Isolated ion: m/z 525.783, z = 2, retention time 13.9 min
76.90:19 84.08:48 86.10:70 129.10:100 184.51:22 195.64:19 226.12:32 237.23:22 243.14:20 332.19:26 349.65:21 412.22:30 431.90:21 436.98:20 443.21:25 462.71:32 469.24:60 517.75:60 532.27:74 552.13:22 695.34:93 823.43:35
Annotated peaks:
mz,ion
332.19,y4
532.27,y6
695.34,y7
823.43,y8
412.22,y8++
469.24,y9++
129.10,y1-H2O
84.08,imm K-NH3
86.10,imm L/I
Top hit: LNKYAEAGGK (confidence 99%)
Share of listed intensity explained: 62% | Bond coverage: 5 of 9 | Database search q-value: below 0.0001 | Taxon: Bacillus atrophaeus | Measured neutral mass: 1049.551 Da

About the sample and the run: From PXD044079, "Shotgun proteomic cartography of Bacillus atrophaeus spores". The origin of the sample is Bacillus atrophaeus ATCC 9372. The sample: strain: ATCC 9372; material: spores; extract: SDS-PAGE single band, trypsin digest. For digestion, trypsin was used. Instrument of acquisition: Q Exactive HF.